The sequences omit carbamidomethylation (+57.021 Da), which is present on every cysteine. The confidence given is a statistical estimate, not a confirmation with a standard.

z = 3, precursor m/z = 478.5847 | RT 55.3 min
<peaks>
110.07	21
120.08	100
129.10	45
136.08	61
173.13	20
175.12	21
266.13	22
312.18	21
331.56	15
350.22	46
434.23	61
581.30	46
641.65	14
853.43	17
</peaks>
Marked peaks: 175.12 -> y1 +R, 434.23 -> y4 +TAS, 581.30 -> y5 +F, 853.43 -> b7, 120.08 -> imm F, 136.08 -> imm Y
Proposed peptide: LGDKYYLFTASR - 90%
Calculated mass: 1432.7351 Da
Backbone bonds with an ion: 3 of 11
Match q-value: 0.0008
From protein: Levansucrase (ftf, P11701)
Position in protein: 506-517
Order not fixed by the main ion series: L1-L7, T9-S11

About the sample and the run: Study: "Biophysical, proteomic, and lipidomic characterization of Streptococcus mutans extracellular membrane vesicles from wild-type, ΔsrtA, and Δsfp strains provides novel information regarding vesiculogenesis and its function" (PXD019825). The analysed material came from Streptococcus mutans serotype C. Experimental condition: material: cytoplasmic membrane; medium: Terleckyj defined medium; genotype: sfp deletion. The digestion used trypsin. Acquired on Q Exactive HF.